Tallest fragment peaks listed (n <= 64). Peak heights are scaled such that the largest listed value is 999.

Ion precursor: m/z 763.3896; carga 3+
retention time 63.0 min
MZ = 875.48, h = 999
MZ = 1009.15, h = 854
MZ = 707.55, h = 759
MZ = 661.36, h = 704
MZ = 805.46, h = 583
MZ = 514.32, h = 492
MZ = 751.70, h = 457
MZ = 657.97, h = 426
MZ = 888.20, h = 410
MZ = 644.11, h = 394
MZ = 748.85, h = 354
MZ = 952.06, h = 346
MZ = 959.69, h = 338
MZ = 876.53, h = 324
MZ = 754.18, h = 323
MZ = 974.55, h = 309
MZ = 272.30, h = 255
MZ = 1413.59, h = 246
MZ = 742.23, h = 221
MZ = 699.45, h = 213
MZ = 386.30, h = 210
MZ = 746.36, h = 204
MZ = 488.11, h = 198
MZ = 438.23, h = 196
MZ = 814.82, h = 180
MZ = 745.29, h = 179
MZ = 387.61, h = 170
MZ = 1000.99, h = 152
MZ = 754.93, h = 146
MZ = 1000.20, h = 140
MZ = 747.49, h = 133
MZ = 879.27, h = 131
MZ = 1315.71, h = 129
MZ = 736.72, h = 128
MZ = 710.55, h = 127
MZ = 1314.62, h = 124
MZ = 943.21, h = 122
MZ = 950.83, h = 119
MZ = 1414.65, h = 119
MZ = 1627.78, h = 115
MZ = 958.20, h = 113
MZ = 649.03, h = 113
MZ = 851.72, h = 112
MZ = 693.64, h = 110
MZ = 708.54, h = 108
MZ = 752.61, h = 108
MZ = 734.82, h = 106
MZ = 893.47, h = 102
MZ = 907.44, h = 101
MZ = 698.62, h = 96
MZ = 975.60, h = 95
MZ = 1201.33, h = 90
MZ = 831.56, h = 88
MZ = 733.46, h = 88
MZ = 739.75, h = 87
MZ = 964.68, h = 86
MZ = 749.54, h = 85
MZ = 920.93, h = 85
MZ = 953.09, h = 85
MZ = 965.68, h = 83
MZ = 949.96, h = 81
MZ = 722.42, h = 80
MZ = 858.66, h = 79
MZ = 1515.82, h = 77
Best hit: AGELSEEEIDKIVTIM(+15.99)QNPR - very strong
PTMs: oxidation on M16 | Elemental formula: C96H162N26O36S | Precursor error: +4.5 ppm | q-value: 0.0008 | Measured neutral mass: 2287.147 Da | Residues whose order the peaks leave open: G2-L4, S5-E6, I9-I12, T14-I15, P19-R20
Ion assignments:
MZ = 875.48, h = 999, ann = y7
MZ = 1009.15, h = 854, ann = b18^2
MZ = 707.55, h = 759, ann = b13^2
MZ = 661.36, h = 704, ann = y5
MZ = 805.46, h = 583, ann = b15-H2O^2
MZ = 514.32, h = 492, ann = y4
MZ = 751.70, h = 457, ann = n/a
MZ = 657.97, h = 426, ann = b12^2
MZ = 888.20, h = 410, ann = b16^2
MZ = 644.11, h = 394, ann = n/a
MZ = 748.85, h = 354, ann = b14-H2O^2
MZ = 952.06, h = 346, ann = b17^2
MZ = 959.69, h = 338, ann = y16^2
MZ = 876.53, h = 324, ann = y7 13C
MZ = 754.18, h = 323, ann = n/a
MZ = 974.55, h = 309, ann = y8
MZ = 272.30, h = 255, ann = y2
MZ = 1413.59, h = 246, ann = n/a
MZ = 742.23, h = 221, ann = n/a
MZ = 699.45, h = 213, ann = n/a
MZ = 386.30, h = 210, ann = y3
MZ = 746.36, h = 204, ann = n/a
MZ = 488.11, h = 198, ann = n/a
MZ = 438.23, h = 196, ann = n/a
MZ = 814.82, h = 180, ann = b15^2
MZ = 745.29, h = 179, ann = n/a
MZ = 387.61, h = 170, ann = n/a
MZ = 1000.99, h = 152, ann = n/a
MZ = 754.93, h = 146, ann = n/a
MZ = 1000.20, h = 140, ann = b18-H2O^2
MZ = 747.49, h = 133, ann = n/a
MZ = 879.27, h = 131, ann = n/a
MZ = 1315.71, h = 129, ann = b12 13C
MZ = 736.72, h = 128, ann = n/a
MZ = 710.55, h = 127, ann = n/a
MZ = 1314.62, h = 124, ann = b12
MZ = 943.21, h = 122, ann = b17-H2O^2
MZ = 950.83, h = 119, ann = n/a
MZ = 1414.65, h = 119, ann = n/a
MZ = 1627.78, h = 115, ann = b15
MZ = 958.20, h = 113, ann = n/a
MZ = 649.03, h = 113, ann = b12-H2O^2
MZ = 851.72, h = 112, ann = y14^2
MZ = 693.64, h = 110, ann = n/a
MZ = 708.54, h = 108, ann = n/a
MZ = 752.61, h = 108, ann = n/a
MZ = 734.82, h = 106, ann = n/a
MZ = 893.47, h = 102, ann = n/a
MZ = 907.44, h = 101, ann = n/a
MZ = 698.62, h = 96, ann = b13-H2O^2
MZ = 975.60, h = 95, ann = y8 13C
MZ = 1201.33, h = 90, ann = n/a
MZ = 831.56, h = 88, ann = n/a
MZ = 733.46, h = 88, ann = n/a
MZ = 739.75, h = 87, ann = y19^3
MZ = 964.68, h = 86, ann = n/a
MZ = 749.54, h = 85, ann = n/a
MZ = 920.93, h = 85, ann = n/a
MZ = 953.09, h = 85, ann = n/a
MZ = 965.68, h = 83, ann = n/a
MZ = 949.96, h = 81, ann = n/a
MZ = 722.42, h = 80, ann = y12^2
MZ = 858.66, h = 79, ann = n/a
MZ = 1515.82, h = 77, ann = n/a

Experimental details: The biological source of the sample is Magallana gigas. Experimental condition: material: gill mitochondria. Protein digestion was performed with trypsin. Method used for fragmentation: CID. Fragment masses are of low resolution, good to about 0.5 m/z.